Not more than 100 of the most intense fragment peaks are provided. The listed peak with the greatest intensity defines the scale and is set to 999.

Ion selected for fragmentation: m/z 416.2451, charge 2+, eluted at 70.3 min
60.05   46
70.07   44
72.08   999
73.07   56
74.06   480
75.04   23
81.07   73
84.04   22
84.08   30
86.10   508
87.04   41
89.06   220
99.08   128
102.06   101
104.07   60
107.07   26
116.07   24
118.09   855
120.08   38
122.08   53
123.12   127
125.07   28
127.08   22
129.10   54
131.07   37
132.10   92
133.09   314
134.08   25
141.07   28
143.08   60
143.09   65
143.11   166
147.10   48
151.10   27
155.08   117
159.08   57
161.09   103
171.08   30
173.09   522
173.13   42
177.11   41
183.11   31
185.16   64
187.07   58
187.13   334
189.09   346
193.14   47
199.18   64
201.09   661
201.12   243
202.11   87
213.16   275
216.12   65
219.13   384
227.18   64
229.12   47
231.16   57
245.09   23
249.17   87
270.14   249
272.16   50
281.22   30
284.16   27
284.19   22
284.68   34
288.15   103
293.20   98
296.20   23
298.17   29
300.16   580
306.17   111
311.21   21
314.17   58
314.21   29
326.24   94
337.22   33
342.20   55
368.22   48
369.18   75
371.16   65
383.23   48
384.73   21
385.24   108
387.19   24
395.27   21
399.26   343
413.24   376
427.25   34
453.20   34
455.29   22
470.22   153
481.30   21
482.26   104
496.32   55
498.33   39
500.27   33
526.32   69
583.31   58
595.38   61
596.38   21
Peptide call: AEVLISTV (confidence 0.75); or LLDALSTV (confidence 0.15)
The evidence is split between these peptides.
Neutral mass: 830.476 Da
Peak annotations, assuming the first: 60.05: immonium S, 72.08: immonium V, 74.06: immonium T, 84.04: immonium E-H2O, 86.10: immonium L/I, 102.06: immonium E, 118.09: y1, 161.09: int. ST-CO, 171.08: int. ST-H2O, 173.09: a2, 185.16: int. VL-CO, 189.09: int. ST, 199.18: int. LI-CO, 201.09: b2, 201.12: y2-H2O, 213.16: int. VL, 219.13: y2, 227.18: int. LI, 229.12: int. EV, 272.16: a3, 288.15: y3-H2O, 296.20: int. LIS-H2O, 300.16: b3, 306.17: y3, 314.21: int. LIS, 326.24: int. VLI, 342.20: int. EVL, 385.24: a4, 413.24: b4, 455.29: int. EVLI, 498.33: a5, 526.32: b5

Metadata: Organism: Homo sapiens. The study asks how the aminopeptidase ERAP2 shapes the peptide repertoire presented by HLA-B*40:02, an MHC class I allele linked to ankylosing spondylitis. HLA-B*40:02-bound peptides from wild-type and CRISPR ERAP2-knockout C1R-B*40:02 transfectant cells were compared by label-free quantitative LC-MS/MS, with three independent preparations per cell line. HLA class I peptides immunopurified from 1x10^9 cells with W6/32 antibody, eluted with 1% TFA, 5 kDa filtered; Reprosil C18-Aqua capillary column, 180 min 7-40% acetonitrile gradient, Q Exactive Plus data-dependent MS/MS. Conditions of this sample: strain: HMy2.C1R transfected with HLA-B*40:02; material: B lymphoblastoid cells; extract: HLA class I-bound peptides (W6/32 immunoaffinity, acid elution). No protease was used to prepare these peptides. Fragmentation type: HCD.